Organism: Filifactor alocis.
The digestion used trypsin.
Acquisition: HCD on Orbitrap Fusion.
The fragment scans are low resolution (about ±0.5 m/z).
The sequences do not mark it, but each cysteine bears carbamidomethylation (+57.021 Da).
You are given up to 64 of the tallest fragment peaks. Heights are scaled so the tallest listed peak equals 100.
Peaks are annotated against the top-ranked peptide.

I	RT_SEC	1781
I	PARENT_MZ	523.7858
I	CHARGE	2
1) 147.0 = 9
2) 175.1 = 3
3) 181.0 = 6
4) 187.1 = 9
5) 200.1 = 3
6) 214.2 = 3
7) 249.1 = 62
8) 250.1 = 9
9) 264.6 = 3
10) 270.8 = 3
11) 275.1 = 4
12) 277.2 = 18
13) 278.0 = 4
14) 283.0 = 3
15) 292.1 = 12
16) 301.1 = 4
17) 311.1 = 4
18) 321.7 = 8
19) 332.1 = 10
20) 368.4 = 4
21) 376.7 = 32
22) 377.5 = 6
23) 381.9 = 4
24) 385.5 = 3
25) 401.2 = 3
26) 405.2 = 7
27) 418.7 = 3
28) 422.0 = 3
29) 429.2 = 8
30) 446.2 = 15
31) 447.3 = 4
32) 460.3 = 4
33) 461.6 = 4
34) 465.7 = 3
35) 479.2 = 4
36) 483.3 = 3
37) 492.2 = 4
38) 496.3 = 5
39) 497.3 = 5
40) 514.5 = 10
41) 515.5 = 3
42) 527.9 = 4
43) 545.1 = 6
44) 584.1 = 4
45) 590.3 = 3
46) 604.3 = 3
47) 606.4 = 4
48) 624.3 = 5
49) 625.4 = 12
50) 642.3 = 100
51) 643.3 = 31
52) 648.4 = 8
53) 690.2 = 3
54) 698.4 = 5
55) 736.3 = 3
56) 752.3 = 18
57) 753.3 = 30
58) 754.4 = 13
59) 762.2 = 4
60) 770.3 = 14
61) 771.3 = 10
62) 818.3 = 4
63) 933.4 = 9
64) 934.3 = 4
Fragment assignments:
| m/z | ion |
|---|---|
| 147.0 | y_1 |
| 275.1 | y_2 |
| 332.1 | y_3 |
| 446.2 | y_4 |
| 642.3 | y_6 |
| 770.3 | y_7 |
| 933.4 | y_8 |
| 277.2 | b_2 |
| 405.2 | b_3 |
| 429.2 | y_4-NH3 |
| 752.3 | y_7-H2O |
| 753.3 | y_7-NH3 |
| 698.4 | b_6-NH3 |
| 249.1 | a_2 |
| 514.5 | parent-H2O^2 |
| 447.3 | y_4 iso1 |
| 643.3 | y_6 iso1 |
| 934.3 | y_8 iso1 |
Peptide candidates:
  LYQPVNGQK (99%)
Modifications: none
Theoretical neutral mass: 1045.5556 Da
Precursor error: +1.3 ppm
Share of listed intensity explained: 58%
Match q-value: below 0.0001
From protein: Ribosome maturation factor RimP (rimP, D6GRW8)
Protein's organism: Filifactor alocis
Residues the ladder does not order: P4-V5